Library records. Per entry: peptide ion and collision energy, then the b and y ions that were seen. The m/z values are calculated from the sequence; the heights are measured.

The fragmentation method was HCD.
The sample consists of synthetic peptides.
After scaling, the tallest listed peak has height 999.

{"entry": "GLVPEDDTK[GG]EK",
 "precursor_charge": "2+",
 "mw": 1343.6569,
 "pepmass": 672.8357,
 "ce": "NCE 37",
 "mz_array": [147.113, 171.113, 270.181, 276.155, 518.293, 538.249, 619.341, 734.368, 849.395, 978.437, 1075.490],
 "intensity_array": [50, 559, 60, 70, 250, 619, 330, 240, 609, 609, 999],
 "label": ["y1", "b2", "b3", "y2", "y3", "y8^2+", "y4", "y5", "y6", "y7", "y8"]}

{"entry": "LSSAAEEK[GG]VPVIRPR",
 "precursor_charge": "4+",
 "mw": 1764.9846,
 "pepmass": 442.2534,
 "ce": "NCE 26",
 "mz_array": [201.123, 320.716, 360.233, 369.243, 403.247, 418.777, 430.230, 446.261, 469.940, 493.619, 522.630, 539.846, 541.357, 551.641, 559.272, 604.367, 668.888, 704.407, 737.478, 739.926, 783.442],
 "intensity_array": [250, 10, 40, 400, 50, 300, 20, 70, 350, 380, 739, 340, 10, 999, 10, 480, 589, 669, 20, 290, 30],
 "label": ["b2", "y5^2+", "y8^3+", "y6^2+", "y9^3+", "y7^2+", "b5", "y10^3+", "y11^3+", "y12^3+", "y13^3+", "y8^2+", "y4", "y14^3+", "b6", "y9^2+", "y10^2+", "y11^2+", "y6", "y12^2+", "y13^2+"]}

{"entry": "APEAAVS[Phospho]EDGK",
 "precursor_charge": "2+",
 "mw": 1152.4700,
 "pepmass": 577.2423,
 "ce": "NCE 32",
 "mz_array": [147.113, 169.097, 204.134, 298.140, 319.161, 369.177, 440.214, 448.204, 541.724, 615.202, 785.308, 856.345],
 "intensity_array": [310, 999, 539, 849, 220, 569, 220, 140, 579, 200, 280, 400],
 "label": ["y1", "b2", "y2", "b3", "y3", "b4", "b5", "y4", "y10^2+", "y5", "y7", "y8"]}

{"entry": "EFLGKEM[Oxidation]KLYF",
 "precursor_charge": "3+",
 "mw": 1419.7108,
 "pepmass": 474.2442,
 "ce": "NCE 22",
 "mz_array": [166.086, 277.118, 329.150, 487.754, 516.265, 572.807, 646.341],
 "intensity_array": [80, 20, 30, 40, 999, 390, 10],
 "label": ["y1", "b2", "y2", "y7^2+", "y8^2+", "y9^2+", "y10^2+"]}

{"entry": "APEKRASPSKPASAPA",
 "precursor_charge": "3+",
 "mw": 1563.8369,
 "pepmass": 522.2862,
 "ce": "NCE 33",
 "mz_array": [169.097, 187.108, 258.145, 413.227, 526.796, 570.312, 575.322, 610.841, 653.373, 654.357, 689.875, 738.402, 747.407, 1139.617],
 "intensity_array": [330, 669, 529, 50, 40, 90, 70, 70, 60, 999, 340, 160, 80, 50],
 "label": ["b2", "y2", "y3", "y9^2+", "b10^2+", "y12^2+", "b11^2+", "b12^2+", "b6", "b13^2+", "b14^2+", "b15^2+", "y15^2+", "y12"]}

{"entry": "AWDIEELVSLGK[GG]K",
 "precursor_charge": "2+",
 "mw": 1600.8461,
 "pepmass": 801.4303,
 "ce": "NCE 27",
 "mz_array": [147.113, 258.124, 373.151, 389.251, 446.272, 486.235, 559.356, 615.277, 646.388, 672.872, 744.320, 745.457, 765.912, 857.404, 858.541, 956.472, 987.583, 1043.504, 1116.626, 1229.710, 1344.737],
 "intensity_array": [50, 310, 639, 120, 549, 160, 280, 90, 999, 70, 140, 569, 70, 330, 290, 180, 470, 60, 649, 180, 300],
 "label": ["y1", "b2", "b3", "y2", "y3", "b4", "y4", "b5", "y5", "y11^2+", "b6", "y6", "y12^2+", "b7", "y7", "b8", "y8", "b9", "y9", "y10", "y11"]}

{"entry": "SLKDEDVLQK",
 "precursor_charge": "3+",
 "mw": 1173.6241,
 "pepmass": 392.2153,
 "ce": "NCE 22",
 "mz_array": [147.113, 194.631, 201.123, 244.166, 275.171, 287.148, 329.218, 344.661, 388.255, 394.195, 444.245, 487.324, 487.761, 544.303, 573.288, 602.351, 688.315, 787.383, 846.420],
 "intensity_array": [140, 100, 150, 100, 180, 40, 10, 240, 999, 20, 50, 220, 769, 150, 60, 60, 549, 100, 50],
 "label": ["y1", "y3^2+", "b2", "y4^2+", "y2", "b5^2+", "b3", "b6^2+", "y3", "b7^2+", "b4", "y4", "y8^2+", "y9^2+", "b5", "y5", "b6", "b7", "y7"]}

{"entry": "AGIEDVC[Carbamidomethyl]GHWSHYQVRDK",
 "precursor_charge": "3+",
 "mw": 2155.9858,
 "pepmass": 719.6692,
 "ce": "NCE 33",
 "mz_array": [147.113, 242.150, 371.193, 418.241, 517.309, 645.368, 678.334, 706.845, 786.860, 808.431, 836.394, 893.908, 945.490, 958.429, 1014.971, 1032.522, 1043.482, 1218.601],
 "intensity_array": [178, 214, 71, 107, 107, 214, 285, 392, 749, 357, 571, 999, 250, 963, 107, 571, 143, 250],
 "label": ["y1", "b3", "b4", "y3", "y4", "y5", "y10^2+", "y11^2+", "y12^2+", "y6", "y13^2+", "y14^2+", "y7", "y15^2+", "y16^2+", "y8", "y17^2+", "y9"]}

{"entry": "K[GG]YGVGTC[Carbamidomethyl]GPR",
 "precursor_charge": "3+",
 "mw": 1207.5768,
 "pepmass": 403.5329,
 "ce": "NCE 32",
 "mz_array": [136.074, 136.589, 175.119, 245.116, 272.172, 329.193, 406.208, 463.230, 489.224, 562.298, 590.271, 619.320, 647.293, 746.361, 803.383],
 "intensity_array": [230, 40, 320, 80, 260, 819, 200, 460, 999, 80, 150, 140, 629, 30, 50],
 "label": ["Y immonium", "y2^2+", "y1", "y4^2+", "y2", "y3", "b2", "b3", "y4", "b4", "y5", "b5", "y6", "y7", "y8"]}

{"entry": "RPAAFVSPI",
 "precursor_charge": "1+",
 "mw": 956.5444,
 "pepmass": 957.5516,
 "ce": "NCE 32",
 "mz_array": [229.155, 254.161, 316.187, 325.198, 396.235, 543.304, 642.372, 729.404, 801.451, 826.457],
 "intensity_array": [370, 999, 270, 100, 230, 280, 440, 899, 310, 559],
 "label": ["y2", "b2", "y3", "b3", "b4", "b5", "b6", "b7", "y8", "b8"]}

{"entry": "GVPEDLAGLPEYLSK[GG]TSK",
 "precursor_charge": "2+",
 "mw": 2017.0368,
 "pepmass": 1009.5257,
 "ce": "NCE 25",
 "mz_array": [234.145, 335.193, 577.330, 611.304, 664.362, 682.341, 739.362, 777.446, 818.433, 852.446, 931.481, 940.510, 1069.552, 1166.605, 1279.689, 1336.711, 1407.748, 1520.832, 1635.859],
 "intensity_array": [20, 20, 20, 70, 70, 90, 50, 30, 20, 240, 999, 40, 20, 959, 70, 290, 160, 30, 20],
 "label": ["y2", "y3", "y4", "b6", "y5", "b7", "b8", "y6", "y14^2+", "b9", "y16^2+", "y7", "y8", "y9", "y10", "y11", "y12", "y13", "y14"]}